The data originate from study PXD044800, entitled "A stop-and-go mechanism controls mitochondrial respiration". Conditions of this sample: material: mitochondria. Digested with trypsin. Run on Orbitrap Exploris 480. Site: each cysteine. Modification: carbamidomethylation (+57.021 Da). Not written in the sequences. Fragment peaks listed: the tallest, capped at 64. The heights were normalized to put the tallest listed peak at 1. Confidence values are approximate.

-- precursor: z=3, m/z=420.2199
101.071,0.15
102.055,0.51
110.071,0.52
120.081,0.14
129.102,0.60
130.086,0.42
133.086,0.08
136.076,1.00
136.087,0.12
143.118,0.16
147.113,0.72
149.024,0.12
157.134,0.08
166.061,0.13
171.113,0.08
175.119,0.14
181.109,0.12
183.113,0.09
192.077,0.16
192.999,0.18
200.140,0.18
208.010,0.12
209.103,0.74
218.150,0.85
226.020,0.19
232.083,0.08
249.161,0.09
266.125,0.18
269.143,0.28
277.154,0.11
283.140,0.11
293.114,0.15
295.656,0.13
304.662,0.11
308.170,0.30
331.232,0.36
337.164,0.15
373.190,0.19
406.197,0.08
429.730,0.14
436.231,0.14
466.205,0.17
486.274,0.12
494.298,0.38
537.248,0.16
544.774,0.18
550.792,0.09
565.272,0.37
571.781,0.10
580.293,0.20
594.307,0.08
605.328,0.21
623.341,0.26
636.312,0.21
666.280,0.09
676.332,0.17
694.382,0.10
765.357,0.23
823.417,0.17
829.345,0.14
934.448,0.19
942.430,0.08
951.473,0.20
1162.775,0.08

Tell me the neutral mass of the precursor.
1257.638 Da, calculated as (m/z − 1.00728) × 3.

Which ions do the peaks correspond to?
y1+ +K	147.113
y2+ +A	218.150
y3+ +L	331.232
y4+ +Y	494.298
y5+ +E	623.341
y6+ +A	694.382
y7+ +E	823.417
y8+ +Q	951.473
y9++ +H	544.774
y10++ +A	580.293
b2+ +VA	171.113
b3+ +H	308.170
b4+ +Q	436.231
b5+ +E	565.272
b5++	283.140
b6+ +A	636.312
b7+ +E	765.357
y1-H2O+	129.102
y1-NH3+	130.086
y2-H2O+	200.140
y5-H2O+	605.328
y8-NH3+	934.448
y10-NH3++	571.781
a2+	143.118
internal-AH-CO	181.109
internal-AH	209.103
internal-YL-CO	249.161
internal-HQ	266.125
internal-YL	277.154
internal-EY	293.114
internal-AHQ	337.164
internal-EYL	406.197
internal-AHQE	466.205
imm Q	101.071
imm E	102.055
imm H	110.071
imm Y	136.076

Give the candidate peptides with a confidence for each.
VAHQEAEYLAK
Probability: 0.99
Alternatives: none found